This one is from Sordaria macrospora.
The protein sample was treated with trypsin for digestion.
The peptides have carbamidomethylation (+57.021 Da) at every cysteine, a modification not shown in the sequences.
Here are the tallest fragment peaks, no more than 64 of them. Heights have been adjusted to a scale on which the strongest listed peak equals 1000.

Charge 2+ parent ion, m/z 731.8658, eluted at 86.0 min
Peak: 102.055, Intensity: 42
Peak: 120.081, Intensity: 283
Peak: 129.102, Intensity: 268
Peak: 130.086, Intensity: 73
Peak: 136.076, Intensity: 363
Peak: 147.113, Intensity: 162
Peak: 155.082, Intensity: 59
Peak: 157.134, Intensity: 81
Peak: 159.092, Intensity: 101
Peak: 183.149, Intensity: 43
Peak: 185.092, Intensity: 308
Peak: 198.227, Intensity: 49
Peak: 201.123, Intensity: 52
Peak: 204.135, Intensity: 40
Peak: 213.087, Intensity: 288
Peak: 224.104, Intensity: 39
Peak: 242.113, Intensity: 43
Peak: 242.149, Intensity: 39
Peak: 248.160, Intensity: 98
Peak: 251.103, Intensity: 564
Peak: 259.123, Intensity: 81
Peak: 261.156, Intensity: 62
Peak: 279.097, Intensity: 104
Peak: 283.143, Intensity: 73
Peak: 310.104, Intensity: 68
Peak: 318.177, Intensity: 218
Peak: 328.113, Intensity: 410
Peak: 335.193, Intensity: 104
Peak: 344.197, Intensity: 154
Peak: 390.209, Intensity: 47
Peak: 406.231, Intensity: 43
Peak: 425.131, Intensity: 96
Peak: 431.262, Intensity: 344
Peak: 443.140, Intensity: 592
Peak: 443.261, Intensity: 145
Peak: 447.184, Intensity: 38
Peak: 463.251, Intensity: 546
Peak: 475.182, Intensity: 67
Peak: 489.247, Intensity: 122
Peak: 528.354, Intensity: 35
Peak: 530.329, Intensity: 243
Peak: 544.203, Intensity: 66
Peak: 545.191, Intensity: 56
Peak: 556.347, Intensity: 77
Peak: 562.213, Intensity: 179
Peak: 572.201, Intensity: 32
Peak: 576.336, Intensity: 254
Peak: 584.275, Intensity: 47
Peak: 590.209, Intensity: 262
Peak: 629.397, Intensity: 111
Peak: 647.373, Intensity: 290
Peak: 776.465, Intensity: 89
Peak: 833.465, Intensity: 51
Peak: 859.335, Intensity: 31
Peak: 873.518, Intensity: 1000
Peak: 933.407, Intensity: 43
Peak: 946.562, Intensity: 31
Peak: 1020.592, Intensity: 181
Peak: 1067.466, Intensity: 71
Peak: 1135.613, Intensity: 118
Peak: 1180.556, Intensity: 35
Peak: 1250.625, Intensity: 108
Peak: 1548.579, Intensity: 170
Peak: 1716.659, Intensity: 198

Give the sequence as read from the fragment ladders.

The precursor m/z of 731.8658 at charge 2+ translates to a neutral mass of 1461.717 Da.

y-ion series, C-terminus onward, starting at 19.018 (water plus a proton):
y1 147.113: +128.095 = K
y2 261.156: +114.043 = N
y3 318.177: +57.021 = G
y4 431.262: +113.085 = L/I
y5 530.329: +99.067 = V
y6 629.397: +99.068 = V
y7 776.465: +147.068 = F
y8 873.518: +97.053 = P
y9 1020.592: +147.074 = F
y10 1135.613: +115.021 = maybe D
Last y -> MH+ (whole peptide): 327.11 = residues left unassigned

Reading the b ions from the N-terminus, with a proton (1.007) as the start:
b2 213.087: +212.080 = a gap that fits D + P (order open)
b3 328.113: +115.026 = D
b4 443.140: +115.027 = maybe D
b5 590.209: +147.069 = F
b ion 933.407: +343.198 = residues left unassigned

That gives <gap 212.080>D<gap 115.027>FPFVVLGNK; these steps do not settle the rest. L stands for leucine or isoleucine, which have the same mass.

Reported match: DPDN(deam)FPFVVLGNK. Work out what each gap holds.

212.080: DP, 212.080 by calculation
115.027: N(deam), 115.027 by calculation
Its calculated mass is 1461.714 Da, and the precursor gives 1461.717.

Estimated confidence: very strong
Peak assignments:
147.113: y1
261.156: y2
318.177: y3
431.262: y4
530.329: y5
629.397: y6
776.465: y7
873.518: y8
1020.592: y9
1135.613: y10
213.087: b2
328.113: b3
443.140: b4
590.209: b5
933.407: b8
129.102: y1-18
130.086: y1-17
310.104: b3-18
425.131: b4-18
572.201: b5-18
185.092: a2
562.213: a5
344.197: int PFV
475.182: int PDN(deam)F
556.347: int PFVVL
120.081: F immonium